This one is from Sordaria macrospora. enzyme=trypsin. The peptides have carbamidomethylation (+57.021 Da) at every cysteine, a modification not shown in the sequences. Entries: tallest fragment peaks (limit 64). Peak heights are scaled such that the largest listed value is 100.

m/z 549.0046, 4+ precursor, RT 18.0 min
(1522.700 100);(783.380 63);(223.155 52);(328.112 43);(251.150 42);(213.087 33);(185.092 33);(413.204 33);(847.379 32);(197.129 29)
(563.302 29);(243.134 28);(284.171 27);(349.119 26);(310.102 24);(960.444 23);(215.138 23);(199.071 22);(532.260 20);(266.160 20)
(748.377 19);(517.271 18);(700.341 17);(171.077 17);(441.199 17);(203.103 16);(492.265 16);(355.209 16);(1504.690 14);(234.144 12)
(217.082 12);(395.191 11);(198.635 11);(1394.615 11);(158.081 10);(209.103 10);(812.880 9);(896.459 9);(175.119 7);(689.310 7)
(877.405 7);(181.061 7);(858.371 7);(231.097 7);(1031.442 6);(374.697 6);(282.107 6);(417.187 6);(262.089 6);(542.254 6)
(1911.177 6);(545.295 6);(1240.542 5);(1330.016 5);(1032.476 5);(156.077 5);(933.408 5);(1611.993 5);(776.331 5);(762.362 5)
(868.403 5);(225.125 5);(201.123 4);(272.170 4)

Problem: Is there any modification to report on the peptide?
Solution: Yes, the peptide bears cyclisation to pyroglutamate on the N-terminus.

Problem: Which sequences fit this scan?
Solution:
  [Gln->pyro-Glu]-QSEIETPDRYNEGQAHAHK (prob. 99%)

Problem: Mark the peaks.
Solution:
ion	m/z
a2	171.08
b2-H2O	181.06
b2	199.07
y2-H2O	266.16
y2	284.17
b3-H2O	310.10
b3	328.11
y3	355.21
y7++	374.70
a4	413.20
b4	441.20
y4	492.27
y5	563.30
y7	748.38
y15-NH3++	868.40
y18-H2O++	1032.48
y13-H2O	1504.69
y13	1522.70

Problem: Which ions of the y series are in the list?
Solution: y2, y3, y4, y5, y7 and y13.

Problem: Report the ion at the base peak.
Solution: m/z 1522.700: y13, the last 13 residues (PDRYNEGQAHAHK), charge 1+.